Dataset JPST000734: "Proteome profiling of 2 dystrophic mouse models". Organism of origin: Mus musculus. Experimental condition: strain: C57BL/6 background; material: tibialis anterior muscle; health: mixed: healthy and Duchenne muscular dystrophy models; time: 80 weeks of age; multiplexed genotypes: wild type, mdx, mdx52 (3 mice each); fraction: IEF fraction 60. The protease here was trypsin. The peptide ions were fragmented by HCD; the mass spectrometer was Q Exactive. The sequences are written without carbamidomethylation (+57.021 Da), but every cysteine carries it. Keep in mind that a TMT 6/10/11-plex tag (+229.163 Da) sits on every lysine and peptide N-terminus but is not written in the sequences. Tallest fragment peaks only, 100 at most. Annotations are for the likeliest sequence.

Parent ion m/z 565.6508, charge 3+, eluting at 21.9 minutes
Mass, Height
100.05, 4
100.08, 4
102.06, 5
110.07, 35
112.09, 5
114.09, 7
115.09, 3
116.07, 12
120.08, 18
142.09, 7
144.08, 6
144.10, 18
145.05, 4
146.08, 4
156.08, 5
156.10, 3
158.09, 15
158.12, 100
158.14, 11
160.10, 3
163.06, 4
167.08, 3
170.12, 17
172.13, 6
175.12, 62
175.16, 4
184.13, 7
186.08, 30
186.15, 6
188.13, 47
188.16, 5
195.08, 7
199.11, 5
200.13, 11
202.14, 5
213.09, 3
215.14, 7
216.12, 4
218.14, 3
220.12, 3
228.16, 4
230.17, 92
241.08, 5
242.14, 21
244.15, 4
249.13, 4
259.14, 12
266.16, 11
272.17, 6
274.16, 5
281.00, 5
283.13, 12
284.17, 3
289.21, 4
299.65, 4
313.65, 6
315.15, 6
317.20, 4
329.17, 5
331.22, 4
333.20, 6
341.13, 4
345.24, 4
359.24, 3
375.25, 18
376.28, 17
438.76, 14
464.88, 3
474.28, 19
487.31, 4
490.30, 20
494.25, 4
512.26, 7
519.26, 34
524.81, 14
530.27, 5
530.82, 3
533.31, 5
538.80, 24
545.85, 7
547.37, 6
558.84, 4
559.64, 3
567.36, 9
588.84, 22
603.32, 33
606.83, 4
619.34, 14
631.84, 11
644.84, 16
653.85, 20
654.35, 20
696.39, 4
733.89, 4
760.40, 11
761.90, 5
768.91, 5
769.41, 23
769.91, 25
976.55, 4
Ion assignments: y1 +R = 175.12, y4 +TLT = 490.30, y5 +E = 619.34, y8++ +KAE = 588.84, b1 +S = 317.20, b3 +SD = 519.26, b4++ +K = 438.76, b5++ +A = 474.28, b6++ +E = 538.80, b7++ +E = 603.32, b8++ +T = 653.85, y1-NH3 = 158.09, y2-NH3 = 259.14, b8-H2O++ = 644.84, a1 = 289.21, p-H2O+++ = 559.64, imm E = 102.06, imm R-NH3 = 112.09, cleaved tag = 230.17, b8++ M+1 = 654.35
ID: SSDKAEETLTR
Confidence in the match: 0.99
Elemental formula: C65[13C]8H125N17[15N]2O26
Calculated monoisotopic mass: 1693.9252 Da
Matched intensity: 37%
Cleavages seen: 8 of 10
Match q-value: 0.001
Protein: ATP-dependent RNA helicase DDX50 (Ddx50, Q99MJ9)
Position in protein: 119-129
Order not fixed by the main ion series: S2-D3, L9-T10